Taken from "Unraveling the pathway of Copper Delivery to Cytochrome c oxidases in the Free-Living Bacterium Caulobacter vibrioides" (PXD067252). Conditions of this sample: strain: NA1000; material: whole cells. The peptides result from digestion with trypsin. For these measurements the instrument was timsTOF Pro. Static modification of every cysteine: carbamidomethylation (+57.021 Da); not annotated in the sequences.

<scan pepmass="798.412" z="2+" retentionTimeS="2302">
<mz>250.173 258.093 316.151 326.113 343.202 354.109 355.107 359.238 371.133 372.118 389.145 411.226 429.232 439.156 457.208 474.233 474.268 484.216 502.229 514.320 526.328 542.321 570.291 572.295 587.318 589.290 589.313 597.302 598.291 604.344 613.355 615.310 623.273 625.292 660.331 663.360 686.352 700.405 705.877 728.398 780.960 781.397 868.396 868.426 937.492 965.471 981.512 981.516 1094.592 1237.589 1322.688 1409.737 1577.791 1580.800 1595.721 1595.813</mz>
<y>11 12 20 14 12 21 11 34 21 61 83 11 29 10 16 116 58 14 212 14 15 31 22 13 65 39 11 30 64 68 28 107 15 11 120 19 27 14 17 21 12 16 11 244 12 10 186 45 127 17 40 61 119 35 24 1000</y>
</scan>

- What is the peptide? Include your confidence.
  WSDLILAHADDLAR
Confidence: almost certain

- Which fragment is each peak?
  * 359.238 = y3
* 474.268 = y4
* 589.290 = y5
* 660.331 = y6
* 868.426 = y8
* 981.512 = y9
* 1094.592 = y10
* 604.344 = y11++
* 1409.737 = y13
* 389.145 = b3
* 502.229 = b4
* 615.310 = b5
* 728.398 = b6
* 1237.589 = b11
* 371.133 = b3-H2O
* 484.216 = b4-H2O
* 597.302 = b5-H2O
* 474.233 = a4
* 587.318 = a5
* 700.405 = a6
* 1595.813 = parent
* 316.151 = SDL internal
* 429.232 = SDLI internal
* 439.156 = HADD internal

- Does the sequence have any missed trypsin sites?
  No, none.

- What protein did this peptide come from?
  Succinic semialdehyde dehydrogenase (CCNA_03242, A0A0H3CEE2), residues 78 to 91.

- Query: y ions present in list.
  y3, y4, y5, y6, y8, y9, y10, y11 and y13.

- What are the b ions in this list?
  b3, b4, b5, b6 and b11.